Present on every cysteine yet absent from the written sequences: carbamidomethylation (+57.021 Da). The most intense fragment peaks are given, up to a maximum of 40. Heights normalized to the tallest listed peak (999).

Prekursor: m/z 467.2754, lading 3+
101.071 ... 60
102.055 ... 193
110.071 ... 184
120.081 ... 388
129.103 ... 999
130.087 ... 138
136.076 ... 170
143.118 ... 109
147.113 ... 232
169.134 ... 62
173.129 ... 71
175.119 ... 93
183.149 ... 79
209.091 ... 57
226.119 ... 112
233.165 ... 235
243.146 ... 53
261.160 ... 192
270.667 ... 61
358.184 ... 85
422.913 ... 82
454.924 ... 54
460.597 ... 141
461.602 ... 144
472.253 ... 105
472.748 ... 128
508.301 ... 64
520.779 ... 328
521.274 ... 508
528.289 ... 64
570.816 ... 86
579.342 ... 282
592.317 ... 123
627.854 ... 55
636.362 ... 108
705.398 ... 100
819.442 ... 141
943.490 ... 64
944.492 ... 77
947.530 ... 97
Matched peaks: 147.113 y1 +K, 592.317 y5, 705.398 y6 +L, 819.442 y7 +N, 947.530 y8 +K, 579.342 y10++ +PL, 636.362 y11++ +N, 243.146 b2 +KN, 570.816 b10++, 129.103 y1-H2O, 130.087 y1-NH3, 627.854 y11-NH3++, 226.119 b2-NH3, 461.602 precursor-NH3+++
First choice: KNPLKNLNSMLK
Est. probability: 99%
Other candidates: nothing close
PTMs: none
Theoretical neutral mass: 1398.8017 Da
Intensity explained: 42%
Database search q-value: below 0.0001

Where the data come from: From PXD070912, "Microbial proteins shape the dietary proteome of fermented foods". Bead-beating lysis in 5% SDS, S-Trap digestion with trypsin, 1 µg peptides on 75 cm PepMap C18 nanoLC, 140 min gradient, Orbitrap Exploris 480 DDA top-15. Conditions of this sample: material: tempeh; extract: SDS lysate, S-Trap tryptic peptides. Proteolysis was carried out with trypsin. Fragmentation was carried out by HCD, with Orbitrap Exploris 480 as the instrument.